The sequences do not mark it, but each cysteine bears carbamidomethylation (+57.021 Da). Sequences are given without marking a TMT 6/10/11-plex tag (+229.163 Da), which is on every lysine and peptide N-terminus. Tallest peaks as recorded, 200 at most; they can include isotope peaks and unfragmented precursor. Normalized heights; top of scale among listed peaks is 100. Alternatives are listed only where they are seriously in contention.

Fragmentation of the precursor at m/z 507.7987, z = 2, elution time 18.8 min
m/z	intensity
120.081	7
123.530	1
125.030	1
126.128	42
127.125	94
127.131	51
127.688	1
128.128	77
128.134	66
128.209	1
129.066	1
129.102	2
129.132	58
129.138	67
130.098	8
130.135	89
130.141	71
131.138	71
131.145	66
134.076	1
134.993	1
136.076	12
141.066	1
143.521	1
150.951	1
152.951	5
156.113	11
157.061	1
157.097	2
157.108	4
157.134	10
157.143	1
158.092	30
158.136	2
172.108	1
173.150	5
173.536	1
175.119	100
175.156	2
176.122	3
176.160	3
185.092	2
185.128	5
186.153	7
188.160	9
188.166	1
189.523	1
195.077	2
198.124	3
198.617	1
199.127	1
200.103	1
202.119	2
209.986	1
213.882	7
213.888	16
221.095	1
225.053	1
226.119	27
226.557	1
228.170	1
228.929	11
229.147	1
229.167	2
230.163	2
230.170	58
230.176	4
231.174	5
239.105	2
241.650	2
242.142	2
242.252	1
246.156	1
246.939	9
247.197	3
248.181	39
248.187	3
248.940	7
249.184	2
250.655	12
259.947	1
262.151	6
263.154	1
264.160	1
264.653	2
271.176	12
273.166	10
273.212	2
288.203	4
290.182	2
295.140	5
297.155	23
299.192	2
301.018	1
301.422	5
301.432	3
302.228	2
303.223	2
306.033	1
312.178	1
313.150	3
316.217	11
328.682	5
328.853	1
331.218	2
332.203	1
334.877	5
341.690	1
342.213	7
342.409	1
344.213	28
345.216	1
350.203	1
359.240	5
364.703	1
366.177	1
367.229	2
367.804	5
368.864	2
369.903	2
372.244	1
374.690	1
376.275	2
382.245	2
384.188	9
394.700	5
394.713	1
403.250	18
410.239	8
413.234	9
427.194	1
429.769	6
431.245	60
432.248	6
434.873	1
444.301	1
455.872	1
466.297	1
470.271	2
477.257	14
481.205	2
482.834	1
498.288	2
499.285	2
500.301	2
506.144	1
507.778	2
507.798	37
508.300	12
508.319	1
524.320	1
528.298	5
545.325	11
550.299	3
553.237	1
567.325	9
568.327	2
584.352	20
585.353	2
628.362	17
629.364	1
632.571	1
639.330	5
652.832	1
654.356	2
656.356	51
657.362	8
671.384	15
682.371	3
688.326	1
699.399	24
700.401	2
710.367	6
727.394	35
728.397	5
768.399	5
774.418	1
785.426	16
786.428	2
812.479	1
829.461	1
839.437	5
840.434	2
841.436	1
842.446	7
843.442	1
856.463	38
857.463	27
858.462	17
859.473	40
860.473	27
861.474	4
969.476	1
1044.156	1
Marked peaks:
- 126.128: reporter
- 127.125: reporter
- 127.131: reporter
- 128.128: reporter
- 128.134: reporter
- 129.132: reporter
- 129.138: reporter
- 130.135: reporter
- 130.141: reporter
- 131.138: reporter
- 131.145: reporter
- 157.097: int(SP-CO)
- 157.108: y1-H2O
- 157.134: int(AL-CO)
- 158.092: y1-NH3
- 158.136: int(AL-CO) M+1
- 172.108: int(QA-CO)
- 175.119: y1
- 176.122: y1 M+1
- 185.092: int(SP)
- 185.128: int(AL)
- 198.124: int(PQ-CO)
- 200.103: int(QA)
- 226.119: int(PQ)
- 230.170: intact tag
- 231.174: intact tag M+1
- 271.176: y2-NH3
- 288.203: y2
- 295.140: int(SPQ-H2O)
- 297.155: int(PQA)
- 313.150: int(SPQ)
- 316.217: a1
- 342.213: y3-NH3
- 344.213: b1
- 345.216: b1 M+1
- 359.240: y3
- 384.188: int(SPQA)
- 403.250: a2
- 410.239: int(PQAL)
- 413.234: b2-H2O
- 431.245: b2
- 432.248: b2 M+1
- 470.271: y4-NH3
- 499.285: precursor-NH3²⁺
- 500.301: a3
- 507.798: precursor²⁺
- 508.300: precursor²⁺ M+1
- 528.298: b3
- 567.325: y5-NH3
- 568.327: y5-NH3 M+1
- 584.352: y5
- 585.353: y5 M+1
- 628.362: a4
- 629.364: a4 M+1
- 639.330: b4-NH3
- 654.356: y6-NH3
- 656.356: b4
- 657.362: b4 M+1
- 671.384: y6
- 699.399: a5
- 700.401: a5 M+1
- 710.367: b5-NH3
- 727.394: b5
- 728.397: b5 M+1
Sequence: NSPQALR
Confidence: very high
Other possibilities: none
PTMs: only the fixed ones | Theoretical neutral mass: 1013.5821 Da | Explained intensity: 72% | Bond coverage: 6 of 6 | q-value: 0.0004 | Order not fixed by the main ion series: none

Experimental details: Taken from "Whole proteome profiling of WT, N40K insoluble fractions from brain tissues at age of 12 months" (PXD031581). Sample origin: Mus musculus. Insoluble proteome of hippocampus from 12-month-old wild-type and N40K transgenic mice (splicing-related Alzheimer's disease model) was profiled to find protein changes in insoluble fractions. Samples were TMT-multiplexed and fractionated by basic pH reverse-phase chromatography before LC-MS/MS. Sample conditions: run type: fraction series; material: hippocampus; time: 12 months of age; extract: RIPA-insoluble fraction (8 M urea, 2% SDS); tmt mix: wild type and N40K transgenic; fraction: 29. Digestion: trypsin. The instrument was Q Exactive HF, and the fragmentation method was HCD.